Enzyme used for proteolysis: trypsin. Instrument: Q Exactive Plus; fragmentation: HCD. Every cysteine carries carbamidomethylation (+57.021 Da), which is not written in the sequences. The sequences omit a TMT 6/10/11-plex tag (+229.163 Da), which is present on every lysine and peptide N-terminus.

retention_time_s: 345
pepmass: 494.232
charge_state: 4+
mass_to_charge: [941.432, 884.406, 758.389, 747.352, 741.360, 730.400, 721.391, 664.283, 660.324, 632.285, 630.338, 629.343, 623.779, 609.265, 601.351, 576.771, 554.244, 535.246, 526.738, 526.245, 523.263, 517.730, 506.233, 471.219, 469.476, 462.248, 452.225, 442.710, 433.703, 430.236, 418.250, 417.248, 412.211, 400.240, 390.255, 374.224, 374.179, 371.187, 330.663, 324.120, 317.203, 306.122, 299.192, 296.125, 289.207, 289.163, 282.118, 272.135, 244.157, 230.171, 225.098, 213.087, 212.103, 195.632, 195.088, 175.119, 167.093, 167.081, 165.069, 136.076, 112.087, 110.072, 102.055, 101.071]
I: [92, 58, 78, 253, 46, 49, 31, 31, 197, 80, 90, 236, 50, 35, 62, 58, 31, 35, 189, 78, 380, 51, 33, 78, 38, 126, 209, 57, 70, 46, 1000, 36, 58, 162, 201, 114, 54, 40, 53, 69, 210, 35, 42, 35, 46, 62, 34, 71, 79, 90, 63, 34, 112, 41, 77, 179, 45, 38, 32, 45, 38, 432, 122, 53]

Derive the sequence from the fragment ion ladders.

For precursor m/z 494.232 and charge 4+: neutral mass 1972.899 Da.

y ladder from the C-terminus, baseline water + proton = 19.018:
y1 175.119: +156.101 = R
y2 289.163: +114.044 = N
y3 452.225: +163.062 = Y
y4 523.263: +71.038 = A
y5 660.324: +137.061 = H
y6 747.352: +87.028 = S
y7 884.406: +137.054 = H
y8 941.432: +57.026 = G
From the final y ion to the full peptide (MH+): 1032.47 = an unread stretch

b ions, from the N-terminus, starting at a proton (1.007):
b1 317.203: +316.196 = S with the terminal +229.16
b2 418.250: +101.047 = T
b4 629.343: +211.093 = tentatively N + P, order unknown
b5 758.389: +129.046 = E

Between the cleavages of b 758.389 and y 941.432, by the precursor mass: 275.09 = tentatively M(+15.99) + Q, order unknown

Sequence with mass gaps: ST<211.093>E<275.09>GHSHAYNR.

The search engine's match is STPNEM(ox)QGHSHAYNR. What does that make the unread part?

PN accounts for the 211.093 gap (calc. 211.096).
M(ox)Q accounts for the 275.09 gap (calc. 275.094).
The whole peptide comes to 1972.901 Da, against 1972.899 measured.

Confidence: 99%
Fragment matches:
175.119 → y1
289.163 → y2
452.225 → y3
523.263 → y4
660.324 → y5
330.663 → y5++
747.352 → y6
374.179 → y6++
884.406 → y7
442.710 → y7++
941.432 → y8
471.219 → y8++
535.246 → y9++
317.203 → b1
418.250 → b2
629.343 → b4
758.389 → b5
272.135 → y2-NH3
506.233 → y4-NH3
433.703 → y7-H2O++
526.245 → y9-H2O++
526.738 → y9-NH3++
664.283 → y11-H2O++
400.240 → b2-H2O
741.360 → b5-NH3
289.207 → a1
390.255 → a2
601.351 → a4
167.093 → internal GH-CO
195.088 → internal GH
212.103 → internal PN
225.098 → internal HS
282.118 → internal GHS
101.071 → imm Q
102.055 → imm E
110.072 → imm H
112.087 → imm R-NH3
136.076 → imm Y
230.171 → whole tag